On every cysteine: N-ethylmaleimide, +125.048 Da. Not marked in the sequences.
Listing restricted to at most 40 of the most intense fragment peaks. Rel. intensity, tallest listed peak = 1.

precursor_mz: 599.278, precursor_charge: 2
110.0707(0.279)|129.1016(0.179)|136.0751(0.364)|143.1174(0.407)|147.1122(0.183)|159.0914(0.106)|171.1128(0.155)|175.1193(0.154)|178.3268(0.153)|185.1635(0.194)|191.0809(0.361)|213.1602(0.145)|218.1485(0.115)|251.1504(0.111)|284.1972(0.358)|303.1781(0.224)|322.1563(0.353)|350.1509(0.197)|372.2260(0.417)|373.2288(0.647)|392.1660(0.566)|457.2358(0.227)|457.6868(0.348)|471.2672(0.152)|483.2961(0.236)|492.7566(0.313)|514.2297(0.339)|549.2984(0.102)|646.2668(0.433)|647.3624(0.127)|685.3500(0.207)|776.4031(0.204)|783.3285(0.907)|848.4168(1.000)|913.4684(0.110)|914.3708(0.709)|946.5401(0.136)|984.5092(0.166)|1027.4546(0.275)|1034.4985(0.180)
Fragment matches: {"175.12": "y1 +R", "303.18": "y3 +GA", "646.27": "y5 +CD", "783.33": "y6 +H", "392.17": "y6++", "914.37": "y7 +M", "457.69": "y7++", "1027.45": "y8 +I", "514.23": "y8++", "171.11": "b2 +GI", "284.20": "b3 +I", "143.12": "a2", "110.07": "immonium H"}
Potential peptides:
1. GIIMHCDGAR [high, 99%]
PTMs: only the fixed ones; Share of listed intensity explained: 44%; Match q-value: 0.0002; Neutral mass: 1196.541 Da; Cleavage: one end was not made by the enzyme; Residues the ladder does not order: G1-I2, C6-D7, G8-A9

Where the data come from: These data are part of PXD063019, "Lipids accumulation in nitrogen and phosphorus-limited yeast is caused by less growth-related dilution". Species listed for the study: Yarrowia lipolytica and Rhodotorula toruloides. The digest was prepared with trypsin. Spectra were acquired by HCD fragmentation.